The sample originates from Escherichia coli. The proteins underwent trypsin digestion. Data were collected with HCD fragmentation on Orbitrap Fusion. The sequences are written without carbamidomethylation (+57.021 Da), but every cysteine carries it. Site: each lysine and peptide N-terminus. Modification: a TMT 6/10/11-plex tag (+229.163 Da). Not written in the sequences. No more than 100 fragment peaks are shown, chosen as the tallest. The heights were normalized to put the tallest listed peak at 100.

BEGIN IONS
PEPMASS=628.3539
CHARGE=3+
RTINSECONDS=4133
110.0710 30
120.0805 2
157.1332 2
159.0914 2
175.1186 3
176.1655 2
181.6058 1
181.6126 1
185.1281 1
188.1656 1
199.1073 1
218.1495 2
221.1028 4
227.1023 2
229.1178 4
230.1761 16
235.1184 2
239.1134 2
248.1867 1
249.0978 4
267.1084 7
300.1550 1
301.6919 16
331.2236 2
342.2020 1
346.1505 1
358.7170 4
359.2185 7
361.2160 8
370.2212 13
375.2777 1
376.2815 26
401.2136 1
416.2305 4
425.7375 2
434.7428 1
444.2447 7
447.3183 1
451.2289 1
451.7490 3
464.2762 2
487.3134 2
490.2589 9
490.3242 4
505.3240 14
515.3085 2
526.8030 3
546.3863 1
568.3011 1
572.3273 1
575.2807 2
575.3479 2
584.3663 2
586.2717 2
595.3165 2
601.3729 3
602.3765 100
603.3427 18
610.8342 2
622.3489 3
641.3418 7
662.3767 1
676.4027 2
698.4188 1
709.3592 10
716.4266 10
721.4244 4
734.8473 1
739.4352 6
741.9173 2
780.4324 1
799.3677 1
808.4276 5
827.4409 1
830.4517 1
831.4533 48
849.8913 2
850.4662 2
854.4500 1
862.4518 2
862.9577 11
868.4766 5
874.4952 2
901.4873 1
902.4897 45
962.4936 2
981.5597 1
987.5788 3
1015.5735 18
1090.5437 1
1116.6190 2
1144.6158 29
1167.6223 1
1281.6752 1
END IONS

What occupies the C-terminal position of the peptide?
K, that is, lysine.

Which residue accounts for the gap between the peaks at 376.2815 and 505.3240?
Observed 129.0425, residue mass 129.0426, matched to glutamate (E).

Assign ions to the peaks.
110.0710: imm H; 157.1332: int. AI-CO; 185.1281: int. AI; 199.1073: int. PE-CO; 227.1023: int. PE; 229.1178: int. LD; 235.1184: int. HP; 239.1134: int. EH-CO; 249.0978: int. EH-H2O; 267.1084: int. EH; 300.1550: int. LDA; 301.6919: y3²⁺; 331.2236: a1; 342.2020: int. LLD; 359.2185: b1; 361.2160: y4-H2O²⁺; 370.2212: y4²⁺; 376.2815: y1; 425.7375: y5-H2O²⁺; 434.7428: y5²⁺; 487.3134: y2-H2O; 490.2589: b2; 505.3240: y2; 526.8030: y7²⁺; 575.3479: a3; 584.3663: y3-H2O; 602.3765: y3; 603.3427: b3; 622.3489: prec-H2O³⁺; 641.3418: b9²⁺; 698.4188: b4-H2O; 716.4266: b4; 721.4244: y4-H2O; 739.4352: y4; 831.4533: b5; 850.4662: y5-H2O; 868.4766: y5; 874.4952: a6; 902.4897: b6; 981.5597: y6; 987.5788: a7; 1015.5735: b7; 1116.6190: a8; 1144.6158: b8; 1167.6223: y8; 1281.6752: b9

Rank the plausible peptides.
EMLLDAIEHPEK - 99%